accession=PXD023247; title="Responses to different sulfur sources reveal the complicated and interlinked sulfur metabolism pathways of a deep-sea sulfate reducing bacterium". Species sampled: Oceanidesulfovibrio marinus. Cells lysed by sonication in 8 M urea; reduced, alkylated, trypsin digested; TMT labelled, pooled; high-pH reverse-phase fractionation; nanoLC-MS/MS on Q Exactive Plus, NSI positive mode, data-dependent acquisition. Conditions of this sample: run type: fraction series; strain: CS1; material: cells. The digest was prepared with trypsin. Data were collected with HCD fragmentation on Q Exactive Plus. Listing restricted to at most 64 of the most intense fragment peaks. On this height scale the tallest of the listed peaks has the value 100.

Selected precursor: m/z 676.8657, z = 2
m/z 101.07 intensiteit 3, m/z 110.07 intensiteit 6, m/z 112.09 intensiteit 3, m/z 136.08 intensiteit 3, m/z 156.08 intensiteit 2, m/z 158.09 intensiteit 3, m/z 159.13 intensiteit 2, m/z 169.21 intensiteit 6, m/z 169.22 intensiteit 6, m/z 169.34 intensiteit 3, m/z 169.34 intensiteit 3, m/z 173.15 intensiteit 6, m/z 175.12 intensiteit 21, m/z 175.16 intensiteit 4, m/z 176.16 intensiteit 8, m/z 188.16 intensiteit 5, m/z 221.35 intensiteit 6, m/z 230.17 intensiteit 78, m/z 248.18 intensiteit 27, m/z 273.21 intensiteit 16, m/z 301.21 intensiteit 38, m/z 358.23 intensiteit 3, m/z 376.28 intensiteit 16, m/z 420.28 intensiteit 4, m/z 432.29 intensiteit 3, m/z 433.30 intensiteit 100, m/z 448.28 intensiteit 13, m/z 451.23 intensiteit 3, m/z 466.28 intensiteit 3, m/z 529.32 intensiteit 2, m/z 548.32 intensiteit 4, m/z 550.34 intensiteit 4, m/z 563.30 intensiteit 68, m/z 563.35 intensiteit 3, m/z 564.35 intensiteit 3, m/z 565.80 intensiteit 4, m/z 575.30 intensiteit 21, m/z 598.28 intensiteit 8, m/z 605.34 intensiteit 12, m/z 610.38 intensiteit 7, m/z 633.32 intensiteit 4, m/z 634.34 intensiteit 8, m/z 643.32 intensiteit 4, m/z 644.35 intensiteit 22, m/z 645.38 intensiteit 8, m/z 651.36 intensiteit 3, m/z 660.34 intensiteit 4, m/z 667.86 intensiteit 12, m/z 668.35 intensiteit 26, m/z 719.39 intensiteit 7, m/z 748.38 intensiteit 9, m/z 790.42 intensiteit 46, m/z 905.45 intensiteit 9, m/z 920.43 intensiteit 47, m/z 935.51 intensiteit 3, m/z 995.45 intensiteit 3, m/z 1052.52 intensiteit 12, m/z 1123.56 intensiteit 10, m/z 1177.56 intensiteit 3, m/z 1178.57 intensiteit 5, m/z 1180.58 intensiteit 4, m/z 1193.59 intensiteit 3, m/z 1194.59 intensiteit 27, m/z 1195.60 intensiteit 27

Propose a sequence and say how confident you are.
(tmt)-AFDANGDGK(tmt)
P(correct): 99%

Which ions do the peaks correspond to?
230.17 is whole tag | 273.21 is a1 | 301.21 is b1 | 376.28 is y1 | 420.28 is a2 | 433.30 is y2 | 448.28 is b2 | 548.32 is y3 | 563.30 is b3 | 605.34 is y4 | 634.34 is b4 | 667.86 is precursor-H2O^2 | 668.35 is precursor-NH3^2 | 719.39 is y5 | 748.38 is b5 | 790.42 is y6 | 905.45 is y7 | 920.43 is b7 | 1052.52 is y8

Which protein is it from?
Glycine betaine/L-proline ABC transporter substrate-binding protein ProX (proX, A0A6P1ZF96), residues 146 to 154.